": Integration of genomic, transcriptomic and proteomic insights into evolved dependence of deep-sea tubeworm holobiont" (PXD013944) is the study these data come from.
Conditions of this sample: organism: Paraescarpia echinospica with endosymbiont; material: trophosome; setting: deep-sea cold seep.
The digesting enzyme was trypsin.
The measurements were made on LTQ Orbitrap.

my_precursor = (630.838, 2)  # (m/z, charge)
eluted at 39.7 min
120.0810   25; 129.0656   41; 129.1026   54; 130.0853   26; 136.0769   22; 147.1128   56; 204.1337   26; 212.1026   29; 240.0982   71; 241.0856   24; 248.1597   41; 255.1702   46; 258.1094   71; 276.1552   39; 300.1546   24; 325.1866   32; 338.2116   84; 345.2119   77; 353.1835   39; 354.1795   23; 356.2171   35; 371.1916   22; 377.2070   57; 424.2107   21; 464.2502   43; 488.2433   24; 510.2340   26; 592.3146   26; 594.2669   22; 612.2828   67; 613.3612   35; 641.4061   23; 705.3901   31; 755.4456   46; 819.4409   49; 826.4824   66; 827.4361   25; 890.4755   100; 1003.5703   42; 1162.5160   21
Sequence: EQIANLQM(+15.99)LGK (firm)
PTMs: oxidation on M8; Molecular formula: C53H93N15O18S; Share of listed intensity explained: 50%; Stretches of unproven order: E1-Q2, M8-L9
Fragment assignments:
120.0810   25 [n/a]; 129.0656   41 [n/a]; 129.1026   54 [y1-H2O]; 130.0853   26 [y1-NH3]; 136.0769   22 [n/a]; 147.1128   56 [y1]; 204.1337   26 [y2]; 212.1026   29 [n/a]; 240.0982   71 [b2-H2O]; 241.0856   24 [b2-NH3]; 248.1597   41 [n/a]; 255.1702   46 [n/a]; 258.1094   71 [b2]; 276.1552   39 [n/a]; 300.1546   24 [n/a]; 325.1866   32 [n/a]; 338.2116   84 [n/a]; 345.2119   77 [n/a]; 353.1835   39 [b3-H2O]; 354.1795   23 [n/a]; 356.2171   35 [n/a]; 371.1916   22 [b3]; 377.2070   57 [n/a]; 424.2107   21 [b4-H2O]; 464.2502   43 [y4]; 488.2433   24 [n/a]; 510.2340   26 [n/a]; 592.3146   26 [y5]; 594.2669   22 [n/a]; 612.2828   67 [n/a]; 613.3612   35 [n/a]; 641.4061   23 [n/a]; 705.3901   31 [y6]; 755.4456   46 [y7-CH4SO]; 819.4409   49 [y7]; 826.4824   66 [y8-CH4SO]; 827.4361   25 [n/a]; 890.4755   100 [y8]; 1003.5703   42 [y9]; 1162.5160   21 [n/a]